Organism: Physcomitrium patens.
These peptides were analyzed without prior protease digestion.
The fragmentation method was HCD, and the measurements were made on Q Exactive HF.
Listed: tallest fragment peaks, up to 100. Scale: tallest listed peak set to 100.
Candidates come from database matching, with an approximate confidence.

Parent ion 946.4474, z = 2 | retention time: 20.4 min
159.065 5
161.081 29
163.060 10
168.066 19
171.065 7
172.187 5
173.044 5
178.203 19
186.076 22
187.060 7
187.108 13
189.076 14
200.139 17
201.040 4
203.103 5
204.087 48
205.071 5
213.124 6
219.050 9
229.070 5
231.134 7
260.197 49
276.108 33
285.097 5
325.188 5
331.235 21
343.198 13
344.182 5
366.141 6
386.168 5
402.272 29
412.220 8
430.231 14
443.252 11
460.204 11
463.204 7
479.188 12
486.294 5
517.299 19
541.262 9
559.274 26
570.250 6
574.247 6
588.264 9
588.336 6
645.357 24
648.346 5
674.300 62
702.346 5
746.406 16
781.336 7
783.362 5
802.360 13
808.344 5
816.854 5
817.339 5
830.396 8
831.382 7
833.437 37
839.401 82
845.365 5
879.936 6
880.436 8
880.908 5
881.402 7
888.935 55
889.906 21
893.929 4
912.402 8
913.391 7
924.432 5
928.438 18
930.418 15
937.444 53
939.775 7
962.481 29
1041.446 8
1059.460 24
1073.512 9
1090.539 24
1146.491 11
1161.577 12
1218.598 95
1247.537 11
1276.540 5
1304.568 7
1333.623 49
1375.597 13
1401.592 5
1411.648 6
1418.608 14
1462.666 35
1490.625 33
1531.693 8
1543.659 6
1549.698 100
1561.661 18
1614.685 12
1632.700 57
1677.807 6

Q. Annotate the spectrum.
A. 1549.698: y16 | 1218.598: y13 | 839.401: y17^2+ | 674.300: b6 | 1632.700: b17 | 888.935: y18^2+ | 937.444: p-18^2+ | 260.197: y2 | 1333.623: y14 | 833.437: y9 | 1462.666: y15 | 1490.625: b15 | 962.481: y10 | 402.272: y4 | 559.274: b5 | 645.357: y7 | 1059.460: b10 | 1090.539: y11 | 331.235: y3 | 517.299: y5 | 1561.661: b16 | 200.139: int. AK | 746.406: y8 | 930.418: b9 | 430.231: b4 | 343.198: b3 | 802.360: b8 | 1375.597: b14 | 187.108: a2 | 1614.685: b17-18 | 1161.577: y12 | 1247.537: b12 | 1146.491: b11 | 460.204: int. KSED | 1073.512: y11-17 | 541.262: b5-18 | 912.402: b9-18 | 1041.446: b10-18 | 880.436: y18-18^2+ 13C | 412.220: b4-18 | 1531.693: y16-18 | 830.396: y17-18^2+ | 781.336: b16^2+ | 881.402: b18^2+ 13C | 1304.568: b13 | 913.391: b9-17 | 879.936: y18-18^2+ | 588.336: y6 | 1677.807: y17 | 1543.659: b16-18 | 808.344: b17-17^2+ | 325.188: b3-18 | 816.854: b17^2+ | 880.908: b18^2+ | 386.168: int. GAQE

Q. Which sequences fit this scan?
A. DVKSEDGAQESTGADAAKI
Posterior probability: 0.99

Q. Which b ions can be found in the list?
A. b3, b4, b5, b6, b8, b9, b10, b11, b12, b13, b14, b15, b16, b17 and b18.

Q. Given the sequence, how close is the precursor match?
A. Against the calculated m/z of 946.4476, the error is -0.2 ppm.

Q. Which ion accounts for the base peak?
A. At m/z 1549.698 the ion is y16, which denotes the last 16 residues (SEDGAQESTGADAAKI), charge 1+.

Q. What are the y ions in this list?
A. y2, y3, y4, y5, y6, y7, y8, y9, y10, y11, y12, y13, y14, y15, y16, y17 and y18.